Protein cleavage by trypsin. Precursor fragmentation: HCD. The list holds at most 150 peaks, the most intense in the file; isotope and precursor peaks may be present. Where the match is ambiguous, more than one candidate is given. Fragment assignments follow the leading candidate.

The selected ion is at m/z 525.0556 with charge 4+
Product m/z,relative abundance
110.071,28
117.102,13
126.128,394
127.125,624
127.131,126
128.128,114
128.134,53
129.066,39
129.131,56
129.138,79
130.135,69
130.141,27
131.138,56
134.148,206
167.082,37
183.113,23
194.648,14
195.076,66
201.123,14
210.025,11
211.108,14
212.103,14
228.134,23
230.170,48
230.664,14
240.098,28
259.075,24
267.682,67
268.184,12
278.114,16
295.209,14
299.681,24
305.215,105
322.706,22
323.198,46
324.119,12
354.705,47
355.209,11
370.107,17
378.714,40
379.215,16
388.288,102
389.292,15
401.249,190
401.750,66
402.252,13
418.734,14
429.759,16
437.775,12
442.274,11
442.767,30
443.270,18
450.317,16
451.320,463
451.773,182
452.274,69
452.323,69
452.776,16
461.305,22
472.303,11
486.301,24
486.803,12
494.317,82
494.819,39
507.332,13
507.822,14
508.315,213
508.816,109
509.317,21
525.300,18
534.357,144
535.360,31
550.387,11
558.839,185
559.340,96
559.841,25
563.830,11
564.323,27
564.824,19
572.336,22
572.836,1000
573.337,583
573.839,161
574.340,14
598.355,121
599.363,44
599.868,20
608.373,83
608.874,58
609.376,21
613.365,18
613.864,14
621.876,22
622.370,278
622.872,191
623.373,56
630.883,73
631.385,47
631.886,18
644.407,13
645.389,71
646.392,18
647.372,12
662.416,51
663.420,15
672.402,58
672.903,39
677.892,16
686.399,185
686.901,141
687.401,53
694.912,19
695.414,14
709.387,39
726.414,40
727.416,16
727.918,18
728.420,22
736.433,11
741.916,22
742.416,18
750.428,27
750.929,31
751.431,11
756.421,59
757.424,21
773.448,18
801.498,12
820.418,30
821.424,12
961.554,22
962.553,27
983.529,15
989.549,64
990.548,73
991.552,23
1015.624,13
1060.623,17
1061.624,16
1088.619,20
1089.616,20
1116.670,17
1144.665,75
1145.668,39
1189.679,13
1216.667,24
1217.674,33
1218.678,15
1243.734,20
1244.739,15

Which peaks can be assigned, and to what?
451.32 [y1] | 598.36 [y2] | 299.68 [y2^2] | 726.41 [y3] | 295.21 [b2^2] | 801.50 [b4] | 401.25 [b4^2] | 451.77 [b5^2] | 1015.62 [b6] | 508.32 [b6^2] | 1144.67 [b7] | 572.84 [b7^2] | 1243.73 [b8] | 622.37 [b8^2] | 686.40 [b9^2] | 750.43 [b10^2] | 534.36 [y2-CH4SO] | 267.68 [y2-CH4SO^2] | 662.42 [y3-CH4SO] | 709.39 [y3-NH3] | 442.77 [b5-H2O^2] | 563.83 [b7-H2O^2] | 564.32 [b7-NH3^2] | 613.37 [b8-H2O^2] | 677.89 [b9-NH3^2] | 741.92 [b10-NH3^2] | 1116.67 [a7] | 228.13 [internal VQ] | 645.39 [internal K(tmtpro)PD] | 305.22 [whole tag] | 126.13 [tag reporter] | 127.13 [tag reporter] | 127.13 [tag reporter] | 128.13 [tag reporter] | 128.13 [tag reporter] | 129.13 [tag reporter] | 129.14 [tag reporter] | 130.14 [tag reporter] | 130.14 [tag reporter] | 131.14 [tag reporter] | 134.15 [tag reporter] | 268.18 [y2-CH4SO^2 13C] | 401.75 [b4^2 13C] | 402.25 [b4^2 13C2] | 443.27 [b5-H2O^2 13C] | 452.27 [b5^2 13C] | 452.32 [y1 13C] | 452.78 [b5^2 13C2] | 508.82 [b6^2 13C] | 509.32 [b6^2 13C2] | 535.36 [y2-CH4SO 13C] | 564.82 [b7-NH3^2 13C] | 573.34 [b7^2 13C] | 573.84 [b7^2 13C2] | 574.34 [b7^2 13C3] | 599.36 [y2 13C] | 613.86 [b8-H2O^2 13C] | 622.87 [b8^2 13C] | 623.37 [b8^2 13C2] | 646.39 [internal K(tmtpro)PD 13C] | 663.42 [y3-CH4SO 13C] | 686.90 [b9^2 13C] | 687.40 [b9^2 13C2] | 727.42 [y3 13C] | 742.42 [b10-NH3^2 13C] | 750.93 [b10^2 13C] | 751.43 [b10^2 13C2] | 1145.67 [b7 13C] | 1244.74 [b8 13C]

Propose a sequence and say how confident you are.
RK(tmtpro)PDTIEVQQM(ox)K(tmtpro), probability 0.99

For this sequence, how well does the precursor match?
The calculated m/z equals 525.0550; accordingly, the error equals +1.1 ppm.

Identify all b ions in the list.
b2, b4, b5, b6, b7, b8, b9 and b10.

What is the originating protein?
Moesin (Msn, P26041, Mus musculus), residues 295 to 306; number of other genes with the same peptide: 2.